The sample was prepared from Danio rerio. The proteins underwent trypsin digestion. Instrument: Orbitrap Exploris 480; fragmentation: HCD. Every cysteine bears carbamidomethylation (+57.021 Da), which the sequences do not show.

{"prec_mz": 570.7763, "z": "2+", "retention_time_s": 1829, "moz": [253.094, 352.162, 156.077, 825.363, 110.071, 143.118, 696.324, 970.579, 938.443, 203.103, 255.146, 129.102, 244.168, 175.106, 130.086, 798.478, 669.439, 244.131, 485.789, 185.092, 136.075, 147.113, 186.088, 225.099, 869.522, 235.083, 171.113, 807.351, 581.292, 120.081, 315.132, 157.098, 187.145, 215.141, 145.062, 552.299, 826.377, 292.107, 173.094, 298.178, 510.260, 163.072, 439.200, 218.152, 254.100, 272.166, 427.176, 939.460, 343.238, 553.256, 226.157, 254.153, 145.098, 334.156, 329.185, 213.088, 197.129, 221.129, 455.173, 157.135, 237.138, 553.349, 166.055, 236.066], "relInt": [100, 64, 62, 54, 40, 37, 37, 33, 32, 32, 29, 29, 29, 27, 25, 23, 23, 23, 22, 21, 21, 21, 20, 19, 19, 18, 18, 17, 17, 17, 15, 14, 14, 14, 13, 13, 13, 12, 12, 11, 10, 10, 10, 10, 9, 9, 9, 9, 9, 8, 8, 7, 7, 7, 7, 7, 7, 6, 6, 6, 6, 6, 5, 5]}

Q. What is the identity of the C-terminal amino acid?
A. Lysine, written K.

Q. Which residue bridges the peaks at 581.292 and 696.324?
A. For a gap of 115.032, the match is asparagine (N) with deamidation, with residue mass 115.027.

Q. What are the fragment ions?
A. 147.113 -> y1 +K, 218.152 -> y2 +A, 510.260 -> y4 +YE, 581.292 -> y5 +A, 696.324 -> y6 +N[+0.9840], 825.363 -> y7 +E, 938.443 -> y8 +I, 203.103 -> b2 +TT, 129.102 -> y1-H2O, 130.086 -> y1-NH3, 329.185 -> y3-H2O, 807.351 -> y7-H2O, 185.092 -> b2-H2O, 298.178 -> b3-H2O, 175.106 -> a2, 136.075 -> Imm-Y

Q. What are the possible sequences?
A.
* TTIEN[+0.9840]AYEAK	0.99

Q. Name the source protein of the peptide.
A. chitinase (chia.1, Q7ZVF1), residues 190 to 199.

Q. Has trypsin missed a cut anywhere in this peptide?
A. No site was missed.

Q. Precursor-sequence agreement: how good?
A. The calculated m/z comes out at 570.7746, for an error of +3.0 ppm.

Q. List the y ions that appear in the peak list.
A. y1, y2, y4, y5, y6, y7 and y8.